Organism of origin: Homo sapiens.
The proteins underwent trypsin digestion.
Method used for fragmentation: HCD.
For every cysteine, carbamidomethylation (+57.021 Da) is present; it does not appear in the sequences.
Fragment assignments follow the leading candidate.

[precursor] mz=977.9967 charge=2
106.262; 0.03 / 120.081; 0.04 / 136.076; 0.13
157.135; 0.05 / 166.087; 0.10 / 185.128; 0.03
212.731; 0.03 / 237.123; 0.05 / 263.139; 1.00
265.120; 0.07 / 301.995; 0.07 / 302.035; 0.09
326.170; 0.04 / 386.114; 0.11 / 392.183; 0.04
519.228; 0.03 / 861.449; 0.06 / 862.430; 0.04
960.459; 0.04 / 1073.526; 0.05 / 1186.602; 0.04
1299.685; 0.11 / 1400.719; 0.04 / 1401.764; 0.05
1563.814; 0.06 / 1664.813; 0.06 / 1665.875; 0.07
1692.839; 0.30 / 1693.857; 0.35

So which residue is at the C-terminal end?
That is phenylalanine (F).

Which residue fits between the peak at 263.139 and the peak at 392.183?
A difference of 129.044 is observed; it matches glutamate (E), residue mass 129.043.

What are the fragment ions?
y1 +F 166.087
y2 +P 263.139
y3 +E 392.183
b2 +AI 185.128
b7 861.449
b9 +PD 1073.526
b10 +L 1186.602
b11 +I 1299.685
b12 +T 1400.719
b13 +Y 1563.814
b14 +E 1692.839
a2 157.135
int TY-28 237.123
int TY 265.120
int PDL 326.170
immonium F 120.081
immonium Y 136.076

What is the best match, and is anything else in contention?
AIYDIERPDLITYEPF
Reliability: very high